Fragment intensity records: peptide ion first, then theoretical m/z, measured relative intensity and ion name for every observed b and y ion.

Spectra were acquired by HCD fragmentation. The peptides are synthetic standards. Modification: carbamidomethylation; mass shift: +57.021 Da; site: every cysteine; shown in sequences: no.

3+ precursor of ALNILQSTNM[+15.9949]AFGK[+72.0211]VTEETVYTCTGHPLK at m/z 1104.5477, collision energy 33
147.113 109 y1
185.128 288 b2
260.197 44 y2
299.171 999 b3
357.250 294 y3
412.255 378 b4
494.309 75 y4
525.340 111 b5
551.330 50 y5
652.378 46 y6
653.398 34 b6
1102.556 40 b10
1564.257 86 y27(2+)

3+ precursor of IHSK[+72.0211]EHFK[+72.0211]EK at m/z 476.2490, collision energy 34
147.113 646 y1
251.150 682 b2
276.155 102 y2
338.182 151 b3
380.703 231 y5(2+)
476.271 354 y3
545.282 175 y7(2+)
588.798 999 y8(2+)
623.340 680 y4
657.328 387 y9(2+)
760.399 314 y5
889.441 341 y6
1089.557 144 y7
1176.589 91 y8

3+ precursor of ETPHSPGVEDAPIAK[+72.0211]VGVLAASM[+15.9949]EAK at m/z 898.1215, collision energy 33
147.113 69 y1
218.150 65 y2
231.098 21 b2
347.193 50 y3
465.209 22 b4
468.247 18 y9(2+)
494.228 98 y4
525.230 54 b10(2+)
552.241 114 b5
560.749 85 b11(2+)
581.260 187 y5
609.275 120 b12(2+)
652.297 298 y6
665.817 47 b13(2+)
701.336 46 b14(2+)
706.315 23 b7
723.334 421 y7
786.937 20 y15(2+)
801.394 110 b15(2+)
805.384 84 b8
836.418 481 y8
850.928 29 b16(2+)
879.439 43 b17(2+)
928.973 15 b18(2+)
934.427 42 b9
935.487 146 y9
992.508 999 y10
1049.453 121 b10
1091.577 390 y11
1120.491 458 b11
1217.543 25 b12
1291.693 113 y12
1330.627 137 b13
1362.730 101 y13
1401.664 345 b14
1572.867 34 y15
1601.781 56 b15

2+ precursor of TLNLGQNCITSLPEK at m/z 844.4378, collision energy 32
147.113 814 y1
215.139 605 b2
276.155 296 y2
329.182 776 b3
373.208 999 y3
442.266 245 b4
474.247 8 y8(2+)
486.292 207 y4
499.287 33 b5
573.324 166 y5
595.298 8 y10(2+)
674.372 189 y6
680.350 17 y12(2+)
787.456 117 y7
947.487 63 y8
1061.530 51 y9
1115.551 13 b10
1202.583 17 b11
1246.610 233 y11
1359.694 36 y12
1473.737 12 y13

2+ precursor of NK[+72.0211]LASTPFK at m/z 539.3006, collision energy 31
147.113 210 y1
294.181 70 y2
315.166 999 b2
391.234 667 y3
428.250 197 b3
492.282 105 y4
499.287 56 b4
579.314 128 y5
650.351 730 y6
687.367 11 b6
763.435 963 y7
931.488 3 b8
963.551 40 y8

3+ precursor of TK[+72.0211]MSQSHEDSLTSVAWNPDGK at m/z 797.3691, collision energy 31
147.113 358 y1
204.134 224 y2
302.171 665 b2
319.161 66 y3
368.171 11 b6(2+)
394.190 46 y7(2+)
416.214 999 y4
433.212 102 b3
436.700 3 b7(2+)
487.241 32 y9(2+)
501.221 83 b8(2+)
520.244 24 b4
530.257 347 y5
537.764 8 y10(2+)
558.735 72 b9(2+)
594.306 25 y11(2+)
602.251 165 b10(2+)
658.793 44 b11(2+)
709.317 43 b12(2+)
716.336 341 y6
735.334 111 b6
752.833 12 b13(2+)
787.373 472 y7
802.367 4 b14(2+)
828.387 22 y15(2+)
837.886 7 b15(2+)
871.903 48 y16(2+)
872.393 38 b7
886.442 190 y8
973.474 181 y9
979.448 119 y18(2+)
1001.436 42 b8
1044.968 145 y19(2+)
1074.521 175 y10
1116.463 37 b9
1187.605 49 y11
1203.495 113 b10
1274.638 13 y12
1316.579 55 b11
1389.664 50 y13
1504.658 7 b13
1518.707 4 y14
1603.727 10 b14

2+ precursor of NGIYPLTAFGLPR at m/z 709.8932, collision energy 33
172.072 279 b2
175.119 191 y1
272.172 106 y2
285.156 593 b3
442.277 44 y4
448.219 40 b4
486.287 71 y9(2+)
589.346 54 y5
660.383 93 y6
761.430 160 y7
874.515 65 y8
971.567 999 y9
1134.631 531 y10

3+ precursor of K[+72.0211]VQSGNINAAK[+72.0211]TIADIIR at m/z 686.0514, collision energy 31
175.119 300 y1
258.145 56 b4(2+)
286.656 8 b5(2+)
288.203 93 y2
294.179 17 y5(2+)
300.192 279 b2
343.677 13 b6(2+)
350.721 5 y6(2+)
400.219 115 b7(2+)
401.287 267 y3
428.250 253 b3
457.241 203 b8(2+)
492.759 175 b9(2+)
501.303 70 y8(2+)
515.282 32 b4
516.314 205 y4
536.822 9 y9(2+)
572.304 49 b5
587.351 537 y5
678.859 34 b12(2+)
700.435 420 y6
771.436 13 y14(2+)
799.431 235 b7
801.483 999 y7
828.434 35 b15(2+)
884.976 10 b16(2+)
913.474 82 b8
941.518 30 b17(2+)
984.511 84 b9
1001.599 450 y8
1055.548 141 b10
1143.673 61 y10
1255.664 36 b11
1257.716 32 y11
1356.712 6 b12
1541.865 7 y14

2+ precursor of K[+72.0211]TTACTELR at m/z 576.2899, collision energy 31
175.119 999 y1
288.203 416 y2
302.171 666 b2
403.219 447 b3
417.246 98 y3
489.234 16 b8(2+)
518.293 222 y4
735.334 783 b6
749.361 7 y6
850.409 146 y7
864.377 39 b7
951.456 28 y8

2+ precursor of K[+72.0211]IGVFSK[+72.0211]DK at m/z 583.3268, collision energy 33
147.113 45 y1
262.140 55 y2
314.207 104 b2
371.229 93 b3
462.256 105 y3
470.297 15 b4
549.288 153 y4
696.356 285 y5
795.425 54 y6
852.446 999 y7
965.530 162 y8